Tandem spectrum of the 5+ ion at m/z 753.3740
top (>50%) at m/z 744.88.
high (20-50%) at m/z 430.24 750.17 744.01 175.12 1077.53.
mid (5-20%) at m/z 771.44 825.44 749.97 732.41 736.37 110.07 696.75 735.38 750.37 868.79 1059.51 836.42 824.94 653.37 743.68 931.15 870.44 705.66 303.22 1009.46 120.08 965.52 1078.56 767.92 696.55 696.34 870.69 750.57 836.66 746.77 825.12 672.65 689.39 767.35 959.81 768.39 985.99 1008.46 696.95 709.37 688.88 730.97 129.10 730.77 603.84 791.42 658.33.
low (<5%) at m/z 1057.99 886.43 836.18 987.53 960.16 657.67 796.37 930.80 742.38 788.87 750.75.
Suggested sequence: DGIHGATFSSGEMTHRTTEVNASAVQIGHPIEEKR
Est. probability: 90%
Lower-ranked matches: -
Elemental formula: C158H252N50O55S | Calculated mass: 3761.8180 Da | Share of listed intensity explained: 49% | Order not fixed by the main ion series: D1-I3, H4-S9, G11-E12, M13-T14, H15-E19, Q26-I27, G28-H29, P30-E33
Ions assigned: immonium H (110.07), immonium F (120.08), y1 (175.12), y2 (303.22), y10^2+ (603.84), y11^2+ (653.37), b19^3+ (672.65), y12^2+ (688.88), y32^5+ (696.34), y32^5+ 13C (696.55), y32^5+ 13C2 (696.75), y32^5+ 13C3 (696.95), b20^3+ (705.66), y13^2+ (732.41), b21^3+ (743.68), b21^3+ 13C (744.01), prec-17^5+ (749.97), prec-17^5+ 13C (750.17), prec-17^5+ 13C2 (750.37), prec-17^5+ 13C3 (750.57), b22^3+ (767.35), y14^2+ (767.92), y6 (771.44), y21^3+ (791.42), b23^3+ (796.37), y15^2+ (824.94), y15^2+ 13C (825.44), y23^3+ (868.79), y25^3+ (930.80), y26^3+ (959.81), y8 (965.52), b19^2+ (1008.46), b20^2+ (1057.99)

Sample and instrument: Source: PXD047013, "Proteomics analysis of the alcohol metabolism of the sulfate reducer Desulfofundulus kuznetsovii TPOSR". Species: Desulfofundulus sp. TPOSR. Sample details: strain: TPOSR (DSM 110707); genome: GCF_011393055.1; material: cells; treatment: lactate (20 mM) as electron donor; time: mid-exponential phase. Cleaved with trypsin. Instrument: Orbitrap Exploris 480; fragmentation: HCD.